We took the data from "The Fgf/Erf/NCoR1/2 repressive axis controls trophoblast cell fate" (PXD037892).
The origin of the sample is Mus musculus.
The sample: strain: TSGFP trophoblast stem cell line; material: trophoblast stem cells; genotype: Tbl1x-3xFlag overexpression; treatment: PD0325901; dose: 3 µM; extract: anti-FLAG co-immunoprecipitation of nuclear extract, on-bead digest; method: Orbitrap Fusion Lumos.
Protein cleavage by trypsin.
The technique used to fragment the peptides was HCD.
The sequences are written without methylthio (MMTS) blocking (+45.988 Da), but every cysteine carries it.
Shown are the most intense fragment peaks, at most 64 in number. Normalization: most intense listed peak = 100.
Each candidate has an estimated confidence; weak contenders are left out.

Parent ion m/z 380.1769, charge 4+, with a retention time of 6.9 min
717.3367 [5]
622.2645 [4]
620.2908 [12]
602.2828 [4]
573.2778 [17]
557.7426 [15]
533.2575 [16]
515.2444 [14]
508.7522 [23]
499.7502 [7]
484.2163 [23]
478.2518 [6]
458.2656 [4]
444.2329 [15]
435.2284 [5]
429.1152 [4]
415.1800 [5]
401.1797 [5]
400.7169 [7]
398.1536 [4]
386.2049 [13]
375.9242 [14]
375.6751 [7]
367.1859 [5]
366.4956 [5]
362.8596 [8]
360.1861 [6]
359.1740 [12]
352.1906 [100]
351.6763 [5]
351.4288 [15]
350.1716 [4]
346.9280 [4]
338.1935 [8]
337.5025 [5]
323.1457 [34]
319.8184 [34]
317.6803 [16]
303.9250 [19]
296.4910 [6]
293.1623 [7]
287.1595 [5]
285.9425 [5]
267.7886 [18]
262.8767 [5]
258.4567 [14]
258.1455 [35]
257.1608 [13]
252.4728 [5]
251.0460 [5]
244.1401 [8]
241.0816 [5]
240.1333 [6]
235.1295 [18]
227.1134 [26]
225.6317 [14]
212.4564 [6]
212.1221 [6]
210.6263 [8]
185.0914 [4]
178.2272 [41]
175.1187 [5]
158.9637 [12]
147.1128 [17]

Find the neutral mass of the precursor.
Computed: 1516.678 Da. Method: (m/z − 1.00728) × 4.

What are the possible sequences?
SRPHRS(ph)PSEEQK
Certainty: fairly confident, 95%

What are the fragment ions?
y1 +K at 147.11, y4 +EEQ at 533.26, y5 +S at 620.29, y6 +P at 717.34, y6++ at 359.17, b2 +SR at 244.14, b4 +PH at 478.25, b5++ +R at 317.68, b5+++ at 212.12, b6++ +S(ph) at 401.18, b6+++ at 267.79, b9++ +PSE at 557.74, b10++ +E at 622.26, b10+++ at 415.18, y2-H2O at 257.16, y2-NH3 at 258.15, y3-H2O at 386.20, y4-H2O at 515.24, y5-H2O at 602.28, y6-H2O++ at 350.17, b2-NH3 at 227.11, b6-H3PO4++ at 352.19, b7-H3PO4++ at 400.72, b8-H3PO4++ at 444.23, b8-H2O++ at 484.22, b9-H3PO4++ at 508.75, b10-H3PO4++ at 573.28, parent-H2O++++ at 375.68, parent-NH3++++ at 375.92, internal PS at 185.09

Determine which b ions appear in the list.
b2, b4, b5, b6, b9 and b10.